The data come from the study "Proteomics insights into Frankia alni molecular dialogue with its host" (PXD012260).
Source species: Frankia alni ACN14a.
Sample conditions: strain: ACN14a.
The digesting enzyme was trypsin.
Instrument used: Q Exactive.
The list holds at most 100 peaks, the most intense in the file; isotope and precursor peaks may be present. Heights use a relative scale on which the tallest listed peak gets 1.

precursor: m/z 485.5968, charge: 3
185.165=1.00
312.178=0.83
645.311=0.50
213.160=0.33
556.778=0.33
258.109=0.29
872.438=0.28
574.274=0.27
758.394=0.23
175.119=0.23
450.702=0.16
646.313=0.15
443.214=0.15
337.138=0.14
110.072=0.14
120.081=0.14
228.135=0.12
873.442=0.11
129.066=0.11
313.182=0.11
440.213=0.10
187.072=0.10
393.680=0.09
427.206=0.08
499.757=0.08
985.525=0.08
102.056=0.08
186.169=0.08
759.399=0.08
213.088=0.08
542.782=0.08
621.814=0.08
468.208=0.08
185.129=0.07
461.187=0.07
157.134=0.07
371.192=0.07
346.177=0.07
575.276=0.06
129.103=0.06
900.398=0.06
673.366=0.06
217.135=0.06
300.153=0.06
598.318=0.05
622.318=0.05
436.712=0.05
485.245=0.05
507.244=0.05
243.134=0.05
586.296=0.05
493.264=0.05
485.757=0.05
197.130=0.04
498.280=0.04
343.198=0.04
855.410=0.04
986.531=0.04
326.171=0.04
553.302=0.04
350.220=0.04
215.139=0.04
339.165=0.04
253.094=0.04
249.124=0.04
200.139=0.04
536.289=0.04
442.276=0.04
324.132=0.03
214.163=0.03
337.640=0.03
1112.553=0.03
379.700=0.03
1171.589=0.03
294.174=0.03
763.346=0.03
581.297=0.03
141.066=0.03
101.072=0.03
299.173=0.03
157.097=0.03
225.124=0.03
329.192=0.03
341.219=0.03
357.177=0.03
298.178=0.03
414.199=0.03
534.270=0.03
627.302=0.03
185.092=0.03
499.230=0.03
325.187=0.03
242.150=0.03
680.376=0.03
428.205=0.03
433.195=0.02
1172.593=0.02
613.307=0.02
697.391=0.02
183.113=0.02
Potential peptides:
1. VLAGELNLAFDHR (prob. 0.99)
Formula: C65H103N19O19; Theoretical neutral mass: 1453.7678 Da; Error: +0.6 ppm; Bond coverage: 11 of 12; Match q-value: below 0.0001; Organism: Frankia alni
Fragment assignments: 175.12 [y1+] | 312.18 [y2+] | 427.21 [y3+] | 574.27 [y4+] | 645.31 [y5+] | 758.39 [y6+] | 379.70 [y6++] | 872.44 [y7+] | 985.53 [y8+] | 493.26 [y8++] | 1171.59 [y10+] | 586.30 [y10++] | 621.81 [y11++] | 213.16 [b2+] | 341.22 [b4+] | 697.39 [b7+] | 627.30 [y5-H2O+] | 371.19 [y6-NH3++] | 855.41 [y7-NH3+] | 613.31 [y11-NH3++] | 185.17 [a2+] | 101.07 [AG-CO internal] | 129.07 [AG internal] | 157.13 [LA-CO internal] | 185.13 [LA internal] | 187.07 [GE internal] | 200.14 [LN-CO internal] | 215.14 [EL-CO internal] | 225.12 [EL-H2O internal] | 228.14 [LN internal] | 242.15 [LAG internal] | 243.13 [EL internal] | 253.09 [DH internal] | 258.11 [AGE internal] | 299.17 [NLA internal] | 339.17 [ELN-H2O internal] | 357.18 [ELN internal] | 414.20 [GELN internal] | 102.06 [E immonium] | 110.07 [H immonium] | 120.08 [F immonium] | 186.17 [a2+ M+1] | 214.16 [b2+ M+1] | 313.18 [y2+ M+1] | 428.21 [y3+ M+1] | 575.28 [y4+ M+1] | 622.32 [y11++ M+1] | 646.31 [y5+ M+1] | 759.40 [y6+ M+1] | 873.44 [y7+ M+1] | 986.53 [y8+ M+1] | 1172.59 [y10+ M+1]